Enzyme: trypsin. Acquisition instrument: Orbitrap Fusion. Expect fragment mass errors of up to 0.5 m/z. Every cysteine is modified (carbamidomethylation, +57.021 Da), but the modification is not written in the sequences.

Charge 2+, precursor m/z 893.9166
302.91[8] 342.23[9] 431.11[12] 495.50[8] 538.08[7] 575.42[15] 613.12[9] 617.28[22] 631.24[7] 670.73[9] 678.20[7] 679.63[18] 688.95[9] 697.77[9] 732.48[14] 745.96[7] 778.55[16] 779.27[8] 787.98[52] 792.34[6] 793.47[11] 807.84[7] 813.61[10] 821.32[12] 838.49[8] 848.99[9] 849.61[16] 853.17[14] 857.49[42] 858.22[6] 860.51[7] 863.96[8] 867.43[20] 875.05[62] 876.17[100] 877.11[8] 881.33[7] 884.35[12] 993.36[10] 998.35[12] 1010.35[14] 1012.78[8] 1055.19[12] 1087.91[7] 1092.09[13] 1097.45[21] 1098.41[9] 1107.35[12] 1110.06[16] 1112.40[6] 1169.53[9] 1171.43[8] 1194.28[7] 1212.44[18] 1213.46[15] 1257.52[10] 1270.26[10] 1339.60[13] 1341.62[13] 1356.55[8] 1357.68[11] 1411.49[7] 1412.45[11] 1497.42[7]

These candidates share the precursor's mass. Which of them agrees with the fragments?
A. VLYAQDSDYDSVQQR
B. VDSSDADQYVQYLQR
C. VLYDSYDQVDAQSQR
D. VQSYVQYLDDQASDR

Choose A, VLYAQDSDYDSVQQR. Matching b and y ions: 14 for A, 4 for B, 3 for C and 2 for D.

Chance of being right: 99%
Fragment annotation: 302.91: y2, 431.11: y3, 617.28: y5, 732.48: y6, 1010.35: y8, 1097.45: y9, 1212.44: y10, 670.73: y11 2+, 1411.49: y12, 787.98: y13 2+, 575.42: b5, 1055.19: b9, 1257.52: b11, 1356.55: b12, 993.36: y8-NH3, 1194.28: y10-H2O, 1339.60: b12-NH3, 1098.41: y9 13C, 1213.46: y10 13C